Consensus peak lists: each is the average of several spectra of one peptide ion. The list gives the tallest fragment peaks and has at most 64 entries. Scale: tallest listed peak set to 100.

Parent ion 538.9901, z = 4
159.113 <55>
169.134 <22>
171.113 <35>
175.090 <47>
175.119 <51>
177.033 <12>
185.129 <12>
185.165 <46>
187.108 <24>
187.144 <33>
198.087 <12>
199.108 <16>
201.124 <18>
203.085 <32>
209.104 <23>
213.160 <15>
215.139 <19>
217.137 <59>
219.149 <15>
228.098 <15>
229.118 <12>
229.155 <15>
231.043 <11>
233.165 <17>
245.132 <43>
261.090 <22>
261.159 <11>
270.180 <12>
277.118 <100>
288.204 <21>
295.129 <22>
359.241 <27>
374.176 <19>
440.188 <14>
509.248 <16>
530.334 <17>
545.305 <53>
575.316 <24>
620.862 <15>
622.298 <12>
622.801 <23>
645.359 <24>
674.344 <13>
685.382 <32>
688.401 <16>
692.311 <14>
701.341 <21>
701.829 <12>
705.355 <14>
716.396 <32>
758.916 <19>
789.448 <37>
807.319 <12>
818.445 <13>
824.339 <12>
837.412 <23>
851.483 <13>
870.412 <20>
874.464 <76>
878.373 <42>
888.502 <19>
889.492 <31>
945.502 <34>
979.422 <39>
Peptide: TGSAGGTGHVVEFC[Glutathione]GEAIR [probable]
Modifications: glutathionylation on C14
Calculated mass: 2151.9314 Da
Explained intensity: 11%
Bond coverage: 4 of 18
Protein: 3-isopropylmalate dehydratase large subunit (leuC, P0A6A6)
Location: 191-209
Taxon: Escherichia coli
Residues the ladder does not order: T1-C14, G15-E16
Assignments: {"y5": 545.305, "y1": 175.119, "y3": 359.241, "y2": 288.204, "b3-H2O": 228.098, "b15-H2O^2+": 824.339}

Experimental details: The sample under study is from Escherichia coli. Fragmentation method: HCD.